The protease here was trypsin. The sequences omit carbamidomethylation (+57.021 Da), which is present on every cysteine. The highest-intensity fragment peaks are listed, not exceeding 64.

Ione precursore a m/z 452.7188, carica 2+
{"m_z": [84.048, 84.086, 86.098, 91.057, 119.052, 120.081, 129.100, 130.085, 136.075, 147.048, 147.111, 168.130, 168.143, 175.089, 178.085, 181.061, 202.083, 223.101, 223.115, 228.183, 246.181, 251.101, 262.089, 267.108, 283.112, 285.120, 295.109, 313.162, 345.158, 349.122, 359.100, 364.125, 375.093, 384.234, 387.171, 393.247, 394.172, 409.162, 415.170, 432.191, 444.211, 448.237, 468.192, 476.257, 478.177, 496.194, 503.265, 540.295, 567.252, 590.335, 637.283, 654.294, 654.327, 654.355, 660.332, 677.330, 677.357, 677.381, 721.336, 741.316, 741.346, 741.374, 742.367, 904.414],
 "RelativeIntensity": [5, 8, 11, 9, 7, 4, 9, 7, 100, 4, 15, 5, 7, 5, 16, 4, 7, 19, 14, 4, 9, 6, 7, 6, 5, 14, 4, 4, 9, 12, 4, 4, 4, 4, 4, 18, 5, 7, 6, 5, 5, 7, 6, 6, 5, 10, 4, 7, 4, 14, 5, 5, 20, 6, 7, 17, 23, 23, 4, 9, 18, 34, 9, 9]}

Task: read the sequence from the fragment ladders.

The precursor ion at m/z 452.7188 carries charge 2+, so its neutral mass is 903.423 Da.

For the y series, read from the C-terminus and start from water plus a proton (19.018):
y1 147.111: +128.093 = K
y2 246.181: +99.070 = V
y3 393.247: +147.066 = F
y4 540.295: +147.048 = M(+15.99)
y5 654.327: +114.032 = N
y6 741.346: +87.019 = S
MH+ - last y ion: 163.08 = Y

Record: peptide YSNM[Oxidation]FVK, matched; mass 903.416 Da, calculated.

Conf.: confident
Annotated peaks: 120.081 is Imm-F, 129.100 is y1-H2O, 130.085 is y1-NH3, 136.075 is Imm-Y, 147.111 is y1, 223.101 is a2, 246.181 is y2, 251.101 is b2, 393.247 is y3, 394.172 is int(M[Oxidation]FV), 444.211 is precursor-NH3 2+, 540.295 is y4, 637.283 is y5-NH3, 654.327 is y5, 677.357 is y6-CH4SO, 741.346 is y6, 904.414 is precursor